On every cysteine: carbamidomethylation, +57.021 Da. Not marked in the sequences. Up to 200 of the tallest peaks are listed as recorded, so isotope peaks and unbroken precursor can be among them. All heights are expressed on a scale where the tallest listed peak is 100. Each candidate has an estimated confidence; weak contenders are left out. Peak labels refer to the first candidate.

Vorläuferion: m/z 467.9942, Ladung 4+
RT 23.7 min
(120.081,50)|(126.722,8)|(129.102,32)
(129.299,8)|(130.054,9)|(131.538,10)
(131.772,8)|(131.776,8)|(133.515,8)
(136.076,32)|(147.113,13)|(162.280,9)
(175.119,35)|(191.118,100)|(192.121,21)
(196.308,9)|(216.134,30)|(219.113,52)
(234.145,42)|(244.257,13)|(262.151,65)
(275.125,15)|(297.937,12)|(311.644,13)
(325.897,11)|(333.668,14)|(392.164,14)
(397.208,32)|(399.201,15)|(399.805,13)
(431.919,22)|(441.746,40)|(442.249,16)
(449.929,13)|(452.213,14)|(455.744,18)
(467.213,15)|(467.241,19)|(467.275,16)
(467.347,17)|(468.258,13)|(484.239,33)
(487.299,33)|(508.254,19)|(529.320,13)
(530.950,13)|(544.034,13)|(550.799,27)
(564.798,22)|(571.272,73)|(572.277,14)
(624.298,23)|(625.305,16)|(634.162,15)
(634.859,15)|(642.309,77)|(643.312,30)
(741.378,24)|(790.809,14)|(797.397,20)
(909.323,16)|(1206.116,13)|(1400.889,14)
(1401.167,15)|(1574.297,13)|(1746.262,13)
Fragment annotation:
mz,ion
147.113,y1+
234.145,y2+
397.208,y3+
484.239,y4+
571.272,y5+
642.309,y6+
741.378,y7+
219.113,b2+
508.254,b9++
564.798,b10++
129.102,y1-H2O+
216.134,y2-H2O+
624.298,y6-H2O+
191.118,a2+
120.081,imm. F
136.076,imm. Y
192.121,a2+ isotope
572.277,y5+ isotope
625.305,y6-H2O+ isotope
643.312,y6+ isotope
Match: AFAAM(ox)HKELIVASSYSK (very high)
PTMs: oxidation on M5 | Precursor mass error: -1.3 ppm | Share of listed intensity explained: 50% | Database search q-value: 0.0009 | Protein: Aspartate aminotransferase (aspC, P00509) | Location: 230-246 | Protein's organism: Escherichia coli | Order not fixed by the main ion series: A1-F2, A3-L9

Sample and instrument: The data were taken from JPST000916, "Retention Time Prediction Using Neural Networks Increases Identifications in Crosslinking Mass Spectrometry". Sample source (organism): Escherichia coli. Sample conditions: material: Fanconi anaemia monoubiquitin ligase complex; extract: SCX fractionation; fraction: SCX 25 to 28. Digestion enzyme: trypsin. Measured on Q Exactive.